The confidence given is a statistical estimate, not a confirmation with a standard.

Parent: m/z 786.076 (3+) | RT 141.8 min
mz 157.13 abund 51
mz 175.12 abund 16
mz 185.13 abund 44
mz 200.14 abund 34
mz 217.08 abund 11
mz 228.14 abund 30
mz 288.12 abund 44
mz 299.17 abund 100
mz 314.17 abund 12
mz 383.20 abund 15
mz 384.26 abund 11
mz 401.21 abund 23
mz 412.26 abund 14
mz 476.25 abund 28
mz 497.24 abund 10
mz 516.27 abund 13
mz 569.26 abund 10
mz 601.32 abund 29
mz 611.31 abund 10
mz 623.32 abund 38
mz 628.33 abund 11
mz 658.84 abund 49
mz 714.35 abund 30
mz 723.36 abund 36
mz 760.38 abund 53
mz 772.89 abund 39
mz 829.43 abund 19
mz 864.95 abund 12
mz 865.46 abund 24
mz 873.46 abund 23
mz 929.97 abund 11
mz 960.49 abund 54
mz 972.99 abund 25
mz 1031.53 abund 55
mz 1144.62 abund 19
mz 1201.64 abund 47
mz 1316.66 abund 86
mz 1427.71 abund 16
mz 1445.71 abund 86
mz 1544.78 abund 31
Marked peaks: 175.12 = y1; 476.25 = y4; 623.32 = y5; 760.38 = y6; 873.46 = y7; 960.49 = y8; 1031.53 = y9; 516.27 = y9^2; 1144.62 = y10; 1201.64 = y11; 601.32 = y11^2; 1316.66 = y12; 658.84 = y12^2; 1445.71 = y13; 723.36 = y13^2; 1544.78 = y14; 772.89 = y14^2; 829.43 = y15^2; 864.95 = y16^2; 972.99 = y18^2; 185.13 = b2; 299.17 = b3; 412.26 = b4; 628.33 = b6; 1427.71 = y13-H2O; 714.35 = y13-H2O^2; 611.31 = b6-NH3; 157.13 = a2; 384.26 = a4; 200.14 = int. IN-CO; 217.08 = int. SE; 228.14 = int. IN; 288.12 = int. SEA; 314.17 = int. EAL; 401.21 = int. LSEA; 865.46 = y16^2 M+1
Peptide: AINLSEALVEN[+0.9840]GLASLHFTAER
Probability correct: 99%
Lower-ranked matches: nothing close
Modified residues: deamidation on N11
Formula: C103H166N28O35
Monoisotopic mass: 2355.2070 Da
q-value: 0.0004
Protein: Staphylococcal nuclease domain-containing protein 1 (tsn-1, Q19328)
Neutral mass: 2355.206 Da

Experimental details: The sample was prepared from Caenorhabditis elegans. Recorded for this sample: material: whole body; genotype: wild type; treatment: Escherichia coli OP50 (control); time: 12 h post L4 (young adult); medium: peptone-free medium plates. The digesting enzyme was trypsin. Instrument: Orbitrap Fusion Lumos (fragmentation by HCD).